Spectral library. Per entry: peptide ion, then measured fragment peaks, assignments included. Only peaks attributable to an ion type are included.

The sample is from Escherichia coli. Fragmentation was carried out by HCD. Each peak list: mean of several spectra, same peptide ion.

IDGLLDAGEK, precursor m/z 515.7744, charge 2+
101.071		18 "AG-CO internal"
102.055		19 "Imm-E"
129.066		9 "AG internal"
129.102		74 "y1-H2O"
130.086		32 "y1-NH3"
143.118		61 "GL-CO internal"
147.113		60 "y1"
171.113		25 "GL internal"
173.056		12 "DG internal"
199.181		13 "LL-CO internal"
201.124		78 "a2"
227.175		13 "LL internal"
229.118		66 "b2"
244.093		11 "DAG internal"
258.108		6 "AGE internal"
258.145		25 "a3"
276.156		12 "y2"
286.140		77 "b3"
333.177		47 "y3"
357.177		9 "LDAG internal"
373.135		10 "DAGE internal"
386.204		11 "y4-H2O"
404.214		95 "y4"
519.240		60 "y5"
632.326		80 "y6"
745.409		12 "y7"
802.431		96 "y8"
899.449		16 "y9-H2O"
917.457		100 "y9"
Match confidence: 0.99

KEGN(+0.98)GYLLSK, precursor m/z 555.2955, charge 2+
129.102		100 "y1-H2O"
130.087		24 "y1-NH3"
136.076		11 "Imm-Y"
147.113		26 "y1"
173.128		5 "LS-CO internal"
201.124		5 "LS internal"
216.135		12 "y2-H2O"
234.145		46 "y2"
240.135		12 "b2-H2O"
241.116		6 "b2-NH3"
258.145		6 "b2"
334.175		5 "GYL internal"
347.229		20 "y3"
430.194		7 "b4"
460.313		8 "y4"
633.256		6 "b6-NH3"
650.283		11 "b6"
680.398		18 "y6"
735.370		5 "a7"
746.334		7 "b7-NH3"
763.361		21 "b7"
834.431		5 "y8-H2O"
848.440		5 "a8"
852.446		26 "y8"
876.448		6 "b8"
963.479		8 "b9"
981.490		17 "y9"
Match confidence: 0.99